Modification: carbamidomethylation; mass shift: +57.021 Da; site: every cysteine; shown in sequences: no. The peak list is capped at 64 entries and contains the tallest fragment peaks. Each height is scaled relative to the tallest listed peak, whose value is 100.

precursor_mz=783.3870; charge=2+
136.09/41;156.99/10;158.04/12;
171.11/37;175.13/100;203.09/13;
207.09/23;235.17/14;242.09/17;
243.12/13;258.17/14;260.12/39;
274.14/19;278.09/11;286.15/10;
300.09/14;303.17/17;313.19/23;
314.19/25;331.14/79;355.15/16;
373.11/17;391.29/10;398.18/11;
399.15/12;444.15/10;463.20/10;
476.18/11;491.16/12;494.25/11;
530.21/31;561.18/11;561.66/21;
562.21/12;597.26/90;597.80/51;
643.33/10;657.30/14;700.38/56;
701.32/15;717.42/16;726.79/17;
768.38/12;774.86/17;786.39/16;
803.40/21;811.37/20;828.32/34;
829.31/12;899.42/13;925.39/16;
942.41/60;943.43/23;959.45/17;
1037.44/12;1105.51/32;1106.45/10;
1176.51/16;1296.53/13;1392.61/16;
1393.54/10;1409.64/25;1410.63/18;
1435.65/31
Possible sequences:
  IGSDAYNQGLSERR (0.99)
Molecular formula: C64H104N22O24
Precursor mass error: +0.0 ppm
Matched intensity: 48%
Backbone bonds with an ion: 9 of 13
Precursor neutral mass: 1564.759 Da
Order not fixed by the main ion series: N7-Q8, G9-E12
Peak assignments:
y1	175.13
y2	331.14
y6	717.42
y8	959.45
y10++	597.26
y13++	726.79
b2	171.11
b3	258.17
b4	373.11
b5	444.15
y1-H2O	156.99
y1-NH3	158.04
y2-H2O	313.19
y2-NH3	314.19
y4-NH3	530.21
y5-NH3	643.33
y6-NH3	700.38
y10-NH3	1176.51
y13-NH3	1435.65
b4-H2O	355.15
immonium Y	136.09
y6-NH3 M+1	701.32

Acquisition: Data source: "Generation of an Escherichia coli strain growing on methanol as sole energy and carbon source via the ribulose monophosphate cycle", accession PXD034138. Organism(s): Escherichia coli. Recorded for this sample: material: cells. The sample was digested using trypsin. Acquisition instrument: Orbitrap Fusion Lumos. MS2 resolution: low (0.5 m/z tolerance).